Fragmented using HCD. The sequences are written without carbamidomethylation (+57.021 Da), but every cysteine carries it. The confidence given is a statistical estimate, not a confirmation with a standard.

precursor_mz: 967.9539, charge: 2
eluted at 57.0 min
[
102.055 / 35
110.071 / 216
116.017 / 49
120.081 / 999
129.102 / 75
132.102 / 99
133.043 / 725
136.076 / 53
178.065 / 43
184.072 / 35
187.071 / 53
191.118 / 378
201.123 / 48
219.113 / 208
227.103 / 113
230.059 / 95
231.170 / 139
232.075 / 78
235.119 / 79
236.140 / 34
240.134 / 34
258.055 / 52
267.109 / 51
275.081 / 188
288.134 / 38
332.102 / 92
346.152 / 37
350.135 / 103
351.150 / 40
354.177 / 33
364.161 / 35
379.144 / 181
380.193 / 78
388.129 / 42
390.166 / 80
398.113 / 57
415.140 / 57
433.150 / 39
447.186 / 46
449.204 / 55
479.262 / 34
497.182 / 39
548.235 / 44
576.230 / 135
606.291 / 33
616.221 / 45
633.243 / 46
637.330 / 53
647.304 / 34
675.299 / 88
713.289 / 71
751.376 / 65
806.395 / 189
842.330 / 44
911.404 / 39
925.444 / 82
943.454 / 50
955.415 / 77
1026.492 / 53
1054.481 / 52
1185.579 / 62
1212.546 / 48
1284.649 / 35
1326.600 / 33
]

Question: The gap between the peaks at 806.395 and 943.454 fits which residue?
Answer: The observed gap, 137.059, agrees with the residue mass of histidine (H), 137.059.

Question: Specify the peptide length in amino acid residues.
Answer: 17 amino acid residues.

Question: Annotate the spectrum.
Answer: 132.102 y1 +I, 231.170 y2 +V, 806.395 y7, 943.454 y8 +H, 1185.579 y10 +IE, 1284.649 y11 +V, 219.113 b2 +FA, 379.144 b3 +C, 925.444 y8-H2O, 1054.481 y9-H2O, 633.243 b6-H2O, 191.118 a2, 351.150 a3, 187.071 internal-GE, 201.123 internal-TV, 227.103 internal-PE, 232.075 internal-AC, 235.119 internal-HP, 267.109 internal-EH, 275.081 internal-CN, 332.102 internal-CNG, 346.152 internal-EHP-H2O, 350.135 internal-EYG, 364.161 internal-EHP, 380.193 internal-IEH, 390.166 internal-PEY, 433.150 internal-CNGT, 447.186 internal-PEYG, 449.204 internal-YGEV, 479.262 internal-VIEH, 576.230 internal-PEYGE, 675.299 internal-PEYGEV, 102.055 imm. E, 110.071 imm. H, 120.081 imm. F, 133.043 imm. C(cam), 136.076 imm. Y

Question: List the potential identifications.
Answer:
1) FACNGTVIEHPEYGEVI | 0.99

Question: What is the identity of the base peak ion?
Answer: The peak at m/z 120.081 belongs to imm. F, i.e. the immonium ion of phenylalanine.

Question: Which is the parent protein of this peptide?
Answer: Eukaryotic translation initiation factor 1b (EIF1B, O60739), residues 67 to 83 (other genes whose proteins hold it: 1).

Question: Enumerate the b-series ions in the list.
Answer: b2 and b3.